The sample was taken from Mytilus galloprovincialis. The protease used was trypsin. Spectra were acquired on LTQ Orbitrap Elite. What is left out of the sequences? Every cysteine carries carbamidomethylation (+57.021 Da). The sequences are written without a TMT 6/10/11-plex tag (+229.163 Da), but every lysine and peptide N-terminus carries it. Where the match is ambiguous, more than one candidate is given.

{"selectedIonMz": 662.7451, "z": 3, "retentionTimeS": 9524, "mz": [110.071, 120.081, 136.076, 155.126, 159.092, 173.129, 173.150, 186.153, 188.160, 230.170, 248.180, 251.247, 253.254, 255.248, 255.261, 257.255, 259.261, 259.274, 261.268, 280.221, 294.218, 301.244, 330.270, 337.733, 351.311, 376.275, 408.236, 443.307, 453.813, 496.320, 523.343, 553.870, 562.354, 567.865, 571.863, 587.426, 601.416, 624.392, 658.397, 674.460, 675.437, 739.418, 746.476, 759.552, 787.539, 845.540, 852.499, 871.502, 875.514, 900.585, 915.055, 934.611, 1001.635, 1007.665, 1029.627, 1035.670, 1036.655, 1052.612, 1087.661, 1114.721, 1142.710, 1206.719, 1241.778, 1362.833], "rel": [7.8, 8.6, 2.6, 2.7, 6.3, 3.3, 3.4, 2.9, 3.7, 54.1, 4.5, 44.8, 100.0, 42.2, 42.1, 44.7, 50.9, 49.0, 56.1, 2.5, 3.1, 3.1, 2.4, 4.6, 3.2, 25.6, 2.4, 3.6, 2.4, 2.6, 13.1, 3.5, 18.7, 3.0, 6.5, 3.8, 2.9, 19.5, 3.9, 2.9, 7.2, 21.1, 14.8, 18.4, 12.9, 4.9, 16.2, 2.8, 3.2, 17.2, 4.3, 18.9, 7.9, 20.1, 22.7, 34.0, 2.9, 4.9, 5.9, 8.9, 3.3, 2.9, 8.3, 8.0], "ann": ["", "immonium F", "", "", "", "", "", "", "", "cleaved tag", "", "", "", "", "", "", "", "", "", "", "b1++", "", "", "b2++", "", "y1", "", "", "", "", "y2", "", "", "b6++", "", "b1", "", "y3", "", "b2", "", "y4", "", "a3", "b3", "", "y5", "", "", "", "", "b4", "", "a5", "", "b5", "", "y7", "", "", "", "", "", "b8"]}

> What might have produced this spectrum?
KSLFTVLDTFK
ID confidence: firm, 99%
Lower-ranked matches: none in contention

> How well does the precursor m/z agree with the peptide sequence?
Calculated m/z 662.7463 implies an error of -1.8 ppm.